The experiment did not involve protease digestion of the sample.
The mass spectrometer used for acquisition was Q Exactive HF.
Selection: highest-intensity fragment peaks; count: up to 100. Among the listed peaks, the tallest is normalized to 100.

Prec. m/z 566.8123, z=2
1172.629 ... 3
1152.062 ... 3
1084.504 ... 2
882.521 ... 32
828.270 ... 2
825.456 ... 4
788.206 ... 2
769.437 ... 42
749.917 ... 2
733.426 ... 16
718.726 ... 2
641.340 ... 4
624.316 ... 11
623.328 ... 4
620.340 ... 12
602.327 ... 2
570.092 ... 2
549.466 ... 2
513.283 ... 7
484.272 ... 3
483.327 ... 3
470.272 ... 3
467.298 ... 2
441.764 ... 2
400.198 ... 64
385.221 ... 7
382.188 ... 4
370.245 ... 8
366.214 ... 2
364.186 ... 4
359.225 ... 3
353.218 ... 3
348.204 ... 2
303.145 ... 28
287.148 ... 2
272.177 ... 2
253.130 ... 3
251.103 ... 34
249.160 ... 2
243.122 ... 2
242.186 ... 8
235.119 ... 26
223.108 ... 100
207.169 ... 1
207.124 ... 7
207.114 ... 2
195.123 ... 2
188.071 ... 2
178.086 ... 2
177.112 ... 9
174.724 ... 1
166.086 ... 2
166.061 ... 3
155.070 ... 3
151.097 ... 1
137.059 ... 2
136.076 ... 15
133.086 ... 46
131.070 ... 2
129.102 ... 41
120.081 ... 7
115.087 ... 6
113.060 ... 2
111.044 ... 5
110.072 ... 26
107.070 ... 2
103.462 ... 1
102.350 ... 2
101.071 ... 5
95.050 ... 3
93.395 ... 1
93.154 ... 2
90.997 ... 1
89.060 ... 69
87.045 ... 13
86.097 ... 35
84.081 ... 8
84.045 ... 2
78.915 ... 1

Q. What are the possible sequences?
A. SYLKQLPHF, probability 0.99

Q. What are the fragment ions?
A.
166.09 y1
303.15 y2
400.20 y3
513.28 y4
641.34 y5
769.44 y6
385.22 y6(2+)
882.52 y7
441.76 y7(2+)
251.10 b2
364.19 b3
620.34 b5
733.43 b6
484.27 b8(2+)
382.19 y3-H2O
624.32 y5-NH3
602.33 b5-H2O
223.11 a2
207.12 PH-CO internal
235.12 PH internal
242.19 LK internal
348.20 LPH internal
370.25 LKQ internal
467.30 KQLP internal
483.33 LKQL internal
84.05 immonium Q-NH3
84.08 immonium K-NH3
86.10 immonium L/I
101.07 immonium Q
110.07 immonium H
120.08 immonium F
136.08 immonium Y

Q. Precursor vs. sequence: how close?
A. The calculated m/z equals 566.8111; accordingly, the error equals +2.1 ppm.

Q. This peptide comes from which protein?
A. U5 small nuclear ribonucleoprotein 200 kDa helicase (SNRNP200, O75643), residues 1958 to 1966.

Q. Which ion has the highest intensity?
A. Ion a2 is the peak at m/z 223.108: the first 2 residues (SY), charge 1+, minus CO.